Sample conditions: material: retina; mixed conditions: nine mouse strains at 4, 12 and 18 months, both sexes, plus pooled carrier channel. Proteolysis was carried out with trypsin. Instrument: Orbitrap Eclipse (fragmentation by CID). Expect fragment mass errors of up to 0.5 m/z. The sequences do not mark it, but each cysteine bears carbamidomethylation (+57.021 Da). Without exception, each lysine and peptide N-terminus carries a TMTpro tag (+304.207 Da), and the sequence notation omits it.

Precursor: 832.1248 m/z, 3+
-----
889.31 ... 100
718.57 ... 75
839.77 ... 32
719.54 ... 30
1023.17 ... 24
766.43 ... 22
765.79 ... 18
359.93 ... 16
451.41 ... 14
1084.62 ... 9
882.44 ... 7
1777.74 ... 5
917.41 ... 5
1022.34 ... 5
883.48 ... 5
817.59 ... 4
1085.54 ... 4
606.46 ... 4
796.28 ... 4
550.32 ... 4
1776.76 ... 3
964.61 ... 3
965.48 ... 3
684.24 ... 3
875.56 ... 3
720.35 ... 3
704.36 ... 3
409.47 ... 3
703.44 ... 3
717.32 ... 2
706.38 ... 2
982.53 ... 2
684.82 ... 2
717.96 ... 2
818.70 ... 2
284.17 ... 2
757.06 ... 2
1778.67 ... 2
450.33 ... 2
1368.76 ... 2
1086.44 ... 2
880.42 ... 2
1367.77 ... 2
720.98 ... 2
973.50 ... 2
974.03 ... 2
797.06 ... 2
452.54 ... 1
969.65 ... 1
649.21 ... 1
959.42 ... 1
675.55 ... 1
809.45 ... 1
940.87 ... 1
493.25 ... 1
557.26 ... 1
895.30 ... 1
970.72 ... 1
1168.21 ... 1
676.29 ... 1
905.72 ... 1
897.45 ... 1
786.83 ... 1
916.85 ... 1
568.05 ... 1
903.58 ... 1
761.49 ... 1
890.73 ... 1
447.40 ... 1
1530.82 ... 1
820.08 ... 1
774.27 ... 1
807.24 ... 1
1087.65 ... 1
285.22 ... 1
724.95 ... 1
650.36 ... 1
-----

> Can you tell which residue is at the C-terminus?
The residue is lysine (K).

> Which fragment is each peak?
ion	m/z
y(1)	451.41
y(2)	550.32
y(4)	718.57
y(4)^2	359.93
y(5)	817.59
y(5)^2	409.47
y(6)	964.61
y(10)^2	706.38
b(3)	606.46
b(5)	882.44
b(7)	1084.62
b(11)^2	765.79
b(12)^2	839.77
b(13)	1776.76
b(13)^2	889.31
y(1) M+1	452.54
y(5) M+1	818.70
b(5) M+1	883.48
b(7) M+1	1085.54

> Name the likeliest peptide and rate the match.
{"GMILYSDPADYFVPAVK": 0.99}

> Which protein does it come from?
Glutamate carboxypeptidase 2 (Folh1, O35409), residues 226 to 242.

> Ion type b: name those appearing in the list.
b3, b5, b7, b11, b12 and b13.